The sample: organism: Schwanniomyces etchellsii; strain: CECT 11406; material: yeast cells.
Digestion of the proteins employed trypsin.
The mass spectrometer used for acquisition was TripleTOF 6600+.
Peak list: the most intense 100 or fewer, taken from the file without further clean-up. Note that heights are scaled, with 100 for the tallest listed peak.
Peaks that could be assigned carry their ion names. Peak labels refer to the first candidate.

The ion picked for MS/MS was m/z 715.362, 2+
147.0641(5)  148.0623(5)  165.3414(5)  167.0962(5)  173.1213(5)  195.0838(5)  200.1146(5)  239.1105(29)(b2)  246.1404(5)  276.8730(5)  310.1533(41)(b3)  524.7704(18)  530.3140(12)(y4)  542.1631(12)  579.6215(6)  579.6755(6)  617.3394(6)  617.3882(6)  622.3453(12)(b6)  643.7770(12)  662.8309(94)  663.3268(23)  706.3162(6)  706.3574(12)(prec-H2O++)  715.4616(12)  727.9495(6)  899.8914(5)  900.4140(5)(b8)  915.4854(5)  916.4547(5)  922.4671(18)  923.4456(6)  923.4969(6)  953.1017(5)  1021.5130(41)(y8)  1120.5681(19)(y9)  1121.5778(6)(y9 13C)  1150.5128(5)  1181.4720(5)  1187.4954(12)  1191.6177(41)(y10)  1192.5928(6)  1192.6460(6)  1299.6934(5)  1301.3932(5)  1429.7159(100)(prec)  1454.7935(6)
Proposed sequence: THAVVNYDVQQR - 0.90
Mods: none
Formula: C61H96N20O20
Monoisotopic mass: 1428.7110 Da
Explained intensity: 48%
Backbone bonds with an ion: 5 of 11
Order not fixed by the main ion series: T1-H2, V5-N6, Y7-D8, V9-R12